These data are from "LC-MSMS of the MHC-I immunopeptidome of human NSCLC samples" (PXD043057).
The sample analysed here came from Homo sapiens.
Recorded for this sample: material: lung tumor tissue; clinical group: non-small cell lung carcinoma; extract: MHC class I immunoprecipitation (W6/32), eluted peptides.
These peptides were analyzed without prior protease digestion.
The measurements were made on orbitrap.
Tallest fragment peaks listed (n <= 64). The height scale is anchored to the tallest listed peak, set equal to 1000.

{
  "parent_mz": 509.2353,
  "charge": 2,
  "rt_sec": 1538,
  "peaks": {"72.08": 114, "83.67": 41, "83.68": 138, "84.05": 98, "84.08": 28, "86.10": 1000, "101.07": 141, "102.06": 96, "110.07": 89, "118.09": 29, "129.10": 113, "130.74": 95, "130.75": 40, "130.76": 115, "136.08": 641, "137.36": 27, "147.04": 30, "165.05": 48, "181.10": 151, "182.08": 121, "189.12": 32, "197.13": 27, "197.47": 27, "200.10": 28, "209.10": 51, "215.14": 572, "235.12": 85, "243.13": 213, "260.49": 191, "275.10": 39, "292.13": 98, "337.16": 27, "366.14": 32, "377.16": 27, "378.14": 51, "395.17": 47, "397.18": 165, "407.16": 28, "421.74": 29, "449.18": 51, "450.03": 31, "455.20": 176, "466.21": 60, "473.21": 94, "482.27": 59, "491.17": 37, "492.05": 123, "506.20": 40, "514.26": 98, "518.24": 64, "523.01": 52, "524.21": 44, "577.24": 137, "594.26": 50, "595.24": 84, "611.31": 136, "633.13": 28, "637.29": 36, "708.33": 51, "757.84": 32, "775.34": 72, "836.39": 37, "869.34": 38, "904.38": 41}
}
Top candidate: LEQEHAQY
Conf.: 0.99
Runners-up: n/a
Modifications: none
Formula: C44H64N12O16
Theoretical neutral mass: 1016.4563 Da
Mass error: -0.3 ppm
Share of listed intensity explained: 55%
Bond coverage: 6 of 7
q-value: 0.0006
Protein match: Ras GTPase-activating protein 3 (RASA3, Q14644)
Annotated peaks:
  86.10 immonium L/I
  136.08 immonium Y
  215.14 a_2
  243.13 b_2
  101.07 immonium Q
  182.08 y_1
  292.13 y_2-H2O
  84.05 immonium E-H2O
  102.06 immonium E
  110.07 immonium H
  775.34 y_6
  518.24 y_4
  466.21 int. QEHA
  708.33 b_6
  209.10 int. HA
  395.17 int. QEH
  524.21 int. EQEH
  904.38 y_7
  836.39 b_7
  637.29 b_5
  200.10 int. AQ
  337.16 int. HAQ
  377.16 int. QEH-H2O